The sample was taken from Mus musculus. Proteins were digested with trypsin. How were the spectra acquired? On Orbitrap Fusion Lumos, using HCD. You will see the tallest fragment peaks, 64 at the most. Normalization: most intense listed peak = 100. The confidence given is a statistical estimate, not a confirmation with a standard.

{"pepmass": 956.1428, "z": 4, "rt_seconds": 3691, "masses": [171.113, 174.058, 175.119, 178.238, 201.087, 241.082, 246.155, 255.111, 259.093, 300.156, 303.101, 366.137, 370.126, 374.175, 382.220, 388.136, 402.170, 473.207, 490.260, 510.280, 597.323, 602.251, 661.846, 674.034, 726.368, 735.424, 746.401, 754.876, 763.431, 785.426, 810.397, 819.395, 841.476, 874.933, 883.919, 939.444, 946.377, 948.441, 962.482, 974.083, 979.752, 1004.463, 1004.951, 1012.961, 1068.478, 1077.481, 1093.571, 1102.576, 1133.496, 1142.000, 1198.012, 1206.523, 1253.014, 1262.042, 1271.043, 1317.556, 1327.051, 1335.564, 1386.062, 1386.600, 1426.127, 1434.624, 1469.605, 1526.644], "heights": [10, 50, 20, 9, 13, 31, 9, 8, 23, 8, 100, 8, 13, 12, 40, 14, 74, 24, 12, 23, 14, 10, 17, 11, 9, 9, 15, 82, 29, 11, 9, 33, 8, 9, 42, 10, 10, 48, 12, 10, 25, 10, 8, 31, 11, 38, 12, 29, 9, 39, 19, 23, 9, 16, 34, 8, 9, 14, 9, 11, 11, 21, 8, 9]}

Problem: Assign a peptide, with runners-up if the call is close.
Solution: (+42.01)-MEVAEANS(+79.97)PTEEEEEEEEEGEETISEPRPHTR
Conf.: 0.98

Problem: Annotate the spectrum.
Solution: int. VA at 171.11; b1 at 174.06; y1 at 175.12; int. AE at 201.09; int. EE-18 at 241.08; int. EE at 259.09; int. EVA at 300.16; b2 at 303.10; int. EEE-18 at 370.13; a3 at 374.18; y6^2+ at 382.22; int. EEE at 388.14; b3 at 402.17; b4 at 473.21; y8^2+ at 490.26; y4 at 510.28; y10^2+ at 597.32; b5 at 602.25; y11^2+ at 661.85; y12^2+ at 726.37; y6-17 at 746.40; y13^2+ at 754.88; y6 at 763.43; y14-18^2+ at 810.40; y14^2+ at 819.40; y15^2+ at 883.92; y16-18^2+ at 939.44; y16^2+ at 948.44; y8-17 at 962.48; y17^2+ at 1012.96; y18-18^2+ at 1068.48; y18^2+ at 1077.48; y19-17^2+ at 1133.50; y19^2+ at 1142.00; y20-17^2+ at 1198.01; y20^2+ at 1206.52; y21-18^2+ at 1262.04; y21^2+ at 1271.04; y22-17^2+ at 1327.05; y22^2+ at 1335.56; y24^2+ at 1434.62

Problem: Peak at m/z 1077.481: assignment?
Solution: The signal at m/z 1077.481 corresponds to y18^2+, namely the last 18 residues (EEEEEGEETISEPRPHTR), charge 2+.

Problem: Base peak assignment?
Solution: The annotation at m/z 303.101 is b2, which stands for the first 2 residues (ME), charge 1+.